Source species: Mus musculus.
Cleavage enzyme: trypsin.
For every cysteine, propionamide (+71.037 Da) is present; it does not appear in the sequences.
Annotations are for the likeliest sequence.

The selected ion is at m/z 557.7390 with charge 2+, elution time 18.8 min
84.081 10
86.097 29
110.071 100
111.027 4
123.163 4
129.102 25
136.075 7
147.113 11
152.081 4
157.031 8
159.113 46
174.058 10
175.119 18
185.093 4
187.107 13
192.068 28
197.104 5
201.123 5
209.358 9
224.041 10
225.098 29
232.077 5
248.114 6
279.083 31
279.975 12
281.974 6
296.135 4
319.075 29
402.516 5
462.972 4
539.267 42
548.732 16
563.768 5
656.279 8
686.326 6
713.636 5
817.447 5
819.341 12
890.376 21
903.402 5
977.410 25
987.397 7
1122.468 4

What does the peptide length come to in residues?
9 residues long.

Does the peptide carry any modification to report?
Negative.

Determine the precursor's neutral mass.
Computed: 1113.463 Da. Method: (m/z − 1.00728) × 2.

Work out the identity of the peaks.
y(1) +R at 175.119, y(5) at 656.279, y(6) +Y at 819.341, y(7) +A at 890.376, y(8) +S at 977.410, b(2) +HS at 225.098, b(3) +A at 296.135, a(2) at 197.104, parent-H2O++ at 548.732, Imm-H at 110.071, Imm-Y at 136.075

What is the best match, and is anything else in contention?
HSAYSYCGR
Confidence: 99%
Could also be: none in contention

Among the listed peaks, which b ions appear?
b2 and b3.

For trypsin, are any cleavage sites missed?
It has none.

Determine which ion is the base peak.
Identity of m/z 110.071: Imm-H - the immonium ion of histidine.